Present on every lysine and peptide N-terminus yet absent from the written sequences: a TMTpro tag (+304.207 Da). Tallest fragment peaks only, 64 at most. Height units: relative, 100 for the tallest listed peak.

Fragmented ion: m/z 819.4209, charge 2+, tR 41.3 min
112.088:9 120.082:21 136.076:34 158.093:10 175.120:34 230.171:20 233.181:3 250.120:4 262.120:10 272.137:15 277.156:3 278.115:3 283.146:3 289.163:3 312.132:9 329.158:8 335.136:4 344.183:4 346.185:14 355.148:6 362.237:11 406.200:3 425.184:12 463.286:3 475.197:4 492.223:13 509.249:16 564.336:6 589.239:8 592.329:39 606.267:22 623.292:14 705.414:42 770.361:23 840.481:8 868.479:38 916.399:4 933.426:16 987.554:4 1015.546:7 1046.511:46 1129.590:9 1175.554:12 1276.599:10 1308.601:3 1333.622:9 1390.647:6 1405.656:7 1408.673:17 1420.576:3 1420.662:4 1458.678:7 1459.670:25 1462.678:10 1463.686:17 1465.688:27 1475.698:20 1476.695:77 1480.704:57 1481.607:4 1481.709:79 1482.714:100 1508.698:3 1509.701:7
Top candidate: GTELYFNYGNR [99%]
Modifications: only the fixed ones | Monoisotopic mass: 1636.8170 Da | Intensity explained: 50% | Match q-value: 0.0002 | Neutral mass: 1636.827 Da | Residues whose order the peaks leave open: none
Ion assignments:
1046.511	y8
705.414	b4
592.329	b3
868.479	b5
136.076	imm(Y)
175.120	y1
770.361	y6
606.267	y5-NH3
120.082	imm(F)
933.426	y7
509.249	y4
272.137	y2-NH3
623.292	y5
346.185	y3
492.223	y4-NH3
1175.554	y9
425.184	internal YFN
362.237	b1
1276.599	y10
158.093	y1-NH3
262.120	internal FN
1129.590	b7
112.088	imm(R-NH3)
840.481	a5
329.158	y3-NH3
1015.546	b6
564.336	a3
335.136	internal NYG
344.183	internal TEL
250.120	internal NY-CO
987.554	a6
916.399	y7-NH3
289.163	y2
277.156	internal LY
406.200	internal ELY
278.115	internal NY
463.286	b2

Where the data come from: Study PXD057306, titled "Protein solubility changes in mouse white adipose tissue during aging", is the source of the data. This sample is of Mus musculus origin. The study examines how protein solubility (the insoluble proteome) changes in mouse white adipose tissue with aging. Soluble and insoluble tissue fractions were labeled with 18-plex TMT, pooled into one mix, and analyzed as a series of basic pH reverse phase fractions. Tissue fractions run on short SDS gels, in-gel trypsin digestion, 18-plex TMT labeling, pooling, basic pH reverse phase fractionation; nano C18 90 min gradient, Q Exactive HF data-dependent HCD MS/MS. Sample conditions: run type: fraction series; material: white adipose tissue; fraction: basic pH reverse phase fraction 34. Cleaved with trypsin. The spectra come from Q Exactive HF, and fragmentation was by HCD.